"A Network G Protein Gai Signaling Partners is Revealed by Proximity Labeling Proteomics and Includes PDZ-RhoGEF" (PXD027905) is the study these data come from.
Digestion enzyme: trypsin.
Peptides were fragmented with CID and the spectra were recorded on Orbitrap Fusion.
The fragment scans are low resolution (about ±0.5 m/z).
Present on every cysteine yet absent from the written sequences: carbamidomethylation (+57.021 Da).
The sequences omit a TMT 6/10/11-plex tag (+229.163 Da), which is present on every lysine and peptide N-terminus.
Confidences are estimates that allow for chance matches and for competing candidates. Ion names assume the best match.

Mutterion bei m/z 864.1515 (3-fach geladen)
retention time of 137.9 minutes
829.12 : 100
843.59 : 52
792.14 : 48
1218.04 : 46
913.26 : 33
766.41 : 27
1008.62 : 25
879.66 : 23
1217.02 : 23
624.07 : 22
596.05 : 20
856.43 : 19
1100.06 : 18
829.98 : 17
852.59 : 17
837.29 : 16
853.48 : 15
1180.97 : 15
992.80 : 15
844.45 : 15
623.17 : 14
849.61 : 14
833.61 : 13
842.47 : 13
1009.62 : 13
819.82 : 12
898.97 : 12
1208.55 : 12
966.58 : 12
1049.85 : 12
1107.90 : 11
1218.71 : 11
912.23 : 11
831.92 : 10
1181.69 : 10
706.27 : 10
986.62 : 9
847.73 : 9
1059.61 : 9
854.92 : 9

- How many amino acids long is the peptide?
  Number of residues: 18.

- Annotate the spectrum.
  766.41 [y6], 1008.62 [y8 +EI], 992.80 [y15++], 1100.06 [y17++ +TI], 833.61 [b5], 596.05 [b6++ +K], 706.27 [b8++ +YG], 792.14 [b10++ +GD], 856.43 [b11++ +E], 913.26 [b12++ +I], 847.73 [b11-H2O++], 879.66 [y7 or y13++], 1009.62 [y8 iso1]

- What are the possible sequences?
  YTILIKYGGDEIPFSPYR, probability 98%

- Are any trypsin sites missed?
  Yes, 1; the enzyme did not cut after K6.

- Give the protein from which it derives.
  Filamin-A (FLNA, P21333), residues 1616 to 1633.